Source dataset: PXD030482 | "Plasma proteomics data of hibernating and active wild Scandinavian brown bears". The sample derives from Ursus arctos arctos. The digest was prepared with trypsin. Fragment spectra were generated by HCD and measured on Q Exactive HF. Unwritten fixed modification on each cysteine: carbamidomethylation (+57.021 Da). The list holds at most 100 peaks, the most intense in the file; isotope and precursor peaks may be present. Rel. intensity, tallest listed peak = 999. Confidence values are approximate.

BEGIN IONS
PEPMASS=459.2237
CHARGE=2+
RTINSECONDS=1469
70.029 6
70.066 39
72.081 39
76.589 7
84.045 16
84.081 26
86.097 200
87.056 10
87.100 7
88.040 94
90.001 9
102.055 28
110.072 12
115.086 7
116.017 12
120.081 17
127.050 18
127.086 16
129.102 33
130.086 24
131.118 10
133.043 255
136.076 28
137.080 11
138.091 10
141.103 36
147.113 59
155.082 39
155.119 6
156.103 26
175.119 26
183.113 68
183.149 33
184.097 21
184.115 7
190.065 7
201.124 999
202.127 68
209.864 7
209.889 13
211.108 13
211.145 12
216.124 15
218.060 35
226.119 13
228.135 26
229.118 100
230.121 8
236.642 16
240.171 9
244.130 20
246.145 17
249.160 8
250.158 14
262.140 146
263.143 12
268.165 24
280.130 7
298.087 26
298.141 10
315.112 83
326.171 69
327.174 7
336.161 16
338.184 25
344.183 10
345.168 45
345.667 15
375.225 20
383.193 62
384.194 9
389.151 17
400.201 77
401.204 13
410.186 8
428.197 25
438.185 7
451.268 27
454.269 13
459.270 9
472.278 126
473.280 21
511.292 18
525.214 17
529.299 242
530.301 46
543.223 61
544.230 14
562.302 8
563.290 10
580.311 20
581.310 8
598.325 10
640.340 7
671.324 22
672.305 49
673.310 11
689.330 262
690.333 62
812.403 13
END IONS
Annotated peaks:
147.113 → y1 +K
262.140 → y2 +D
375.225 → y3 +L
472.278 → y4 +P
236.642 → y4++
529.299 → y5 +G
689.330 → y6 +C
345.168 → y6++
229.118 → b2 +DL
389.151 → b3 +C
543.223 → b5 +GP
129.102 → y1-H2O
130.086 → y1-NH3
244.130 → y2-H2O
454.269 → y4-H2O
511.292 → y5-H2O
671.324 → y6-H2O
672.305 → y6-NH3
336.161 → y6-H2O++
211.108 → b2-H2O
525.214 → b5-H2O
88.040 → a1
201.124 → a2
127.086 → internal GP-CO
155.082 → internal GP
183.149 → internal PL-CO
190.065 → internal CG-CO
211.145 → internal PL
218.060 → internal CG
268.165 → internal GPL
315.112 → internal CGP
326.171 → internal PLD
383.193 → internal GPLD
428.197 → internal LCGP
70.066 → imm(P)
84.081 → imm(K-NH3)
86.097 → imm(L/I)
133.043 → imm(C(cam))
87.100 → imm(L/I) M+1
202.127 → a2 M+1
230.121 → b2 M+1
263.143 → y2 M+1
327.174 → internal PLD M+1
345.667 → y6++ M+1
384.194 → internal GPLD M+1
473.280 → y4 M+1
530.301 → y5 M+1
544.230 → b5 M+1
673.310 → y6-NH3 M+1
690.333 → y6 M+1
Shortlist: {"DLCGPLDK": "99%"}
Molecular formula: C38H64N10O14S | Calculated mass: 916.4324 Da | Bonds covered: 6 of 7 | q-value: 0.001 | Neutral mass: 916.433 Da | Order not shown by the fragments: D1-L2